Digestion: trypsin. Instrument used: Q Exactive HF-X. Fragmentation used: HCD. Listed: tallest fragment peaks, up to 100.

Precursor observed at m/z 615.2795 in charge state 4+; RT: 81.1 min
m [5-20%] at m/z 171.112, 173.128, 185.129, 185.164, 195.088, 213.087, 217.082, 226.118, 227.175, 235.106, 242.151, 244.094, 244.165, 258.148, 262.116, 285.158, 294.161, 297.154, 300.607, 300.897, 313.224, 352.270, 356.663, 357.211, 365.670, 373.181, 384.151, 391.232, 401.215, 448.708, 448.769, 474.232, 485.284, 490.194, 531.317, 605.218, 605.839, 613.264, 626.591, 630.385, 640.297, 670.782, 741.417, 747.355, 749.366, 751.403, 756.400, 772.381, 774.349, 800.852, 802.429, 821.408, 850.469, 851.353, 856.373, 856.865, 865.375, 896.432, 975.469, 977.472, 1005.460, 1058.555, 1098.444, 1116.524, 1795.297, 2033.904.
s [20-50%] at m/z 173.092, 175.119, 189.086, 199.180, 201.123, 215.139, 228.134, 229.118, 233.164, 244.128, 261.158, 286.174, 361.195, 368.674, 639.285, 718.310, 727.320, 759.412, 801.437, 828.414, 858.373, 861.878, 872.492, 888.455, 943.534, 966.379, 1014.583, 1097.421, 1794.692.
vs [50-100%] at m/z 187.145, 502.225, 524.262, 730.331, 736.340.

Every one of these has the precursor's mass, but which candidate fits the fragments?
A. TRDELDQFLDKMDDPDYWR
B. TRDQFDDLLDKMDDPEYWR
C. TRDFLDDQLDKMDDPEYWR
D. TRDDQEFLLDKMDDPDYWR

A

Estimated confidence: near certain
Annotation: 175.119 = y1, 356.663 = b6-H2O^2+, 357.211 = internal-LDK, 361.195 = y2, 365.670 = b6^2+, 368.674 = y5^2+, 373.181 = b3, 474.232 = a4, 490.194 = internal-DKMD, 502.225 = b4, 524.262 = y3, 613.264 = y9^2+, 639.285 = y4, 670.782 = y10^2+, 718.310 = y11-H2O^2+, 727.320 = y11^2+, 730.331 = b6, 736.340 = y5, 800.852 = y12^2+, 851.353 = y6, 856.373 = y13-NH3^2+, 861.878 = b14^2+, 966.379 = y7, 1005.460 = b8, 1097.421 = y8